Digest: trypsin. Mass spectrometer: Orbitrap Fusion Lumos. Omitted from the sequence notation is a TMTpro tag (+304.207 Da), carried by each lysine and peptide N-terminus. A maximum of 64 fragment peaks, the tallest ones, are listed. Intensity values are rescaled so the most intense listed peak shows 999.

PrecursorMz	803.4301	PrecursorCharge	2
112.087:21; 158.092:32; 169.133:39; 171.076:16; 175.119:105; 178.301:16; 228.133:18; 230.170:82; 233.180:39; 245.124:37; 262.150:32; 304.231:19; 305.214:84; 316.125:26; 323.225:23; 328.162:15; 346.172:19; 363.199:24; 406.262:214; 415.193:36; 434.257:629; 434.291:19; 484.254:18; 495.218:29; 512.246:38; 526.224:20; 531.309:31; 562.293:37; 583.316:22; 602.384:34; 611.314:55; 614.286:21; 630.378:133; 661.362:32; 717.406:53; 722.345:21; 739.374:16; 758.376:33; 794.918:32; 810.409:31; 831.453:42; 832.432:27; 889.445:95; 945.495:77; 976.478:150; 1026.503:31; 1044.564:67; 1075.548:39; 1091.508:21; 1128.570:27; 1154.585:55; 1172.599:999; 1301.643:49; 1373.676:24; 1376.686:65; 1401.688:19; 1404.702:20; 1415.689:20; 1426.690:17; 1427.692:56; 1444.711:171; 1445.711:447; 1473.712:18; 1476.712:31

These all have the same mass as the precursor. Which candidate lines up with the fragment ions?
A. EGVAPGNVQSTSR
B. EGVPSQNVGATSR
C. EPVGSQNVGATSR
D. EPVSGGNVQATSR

D, i.e. EPVSGGNVQATSR.

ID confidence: 99%
Fragment ions:
mz,ion
175.119,y1
262.150,y2
363.199,y3
562.293,y5
661.362,y6
832.432,y8
889.445,y9
976.478,y10
1075.548,y11
1172.599,y12
434.257,b1
531.309,b2
630.378,b3
717.406,b4
831.453,b6
945.495,b7
1044.564,b8
158.092,y1-NH3
245.124,y2-NH3
346.172,y3-NH3
758.376,y7-NH3
1154.585,y12-H2O
406.262,a1
602.384,a3
794.918,p-NH3^2
228.133,int VQ
316.125,int SGGN
328.162,int GGNV
512.246,int PVSGGN
112.087,imm R-NH3
305.214,tag ion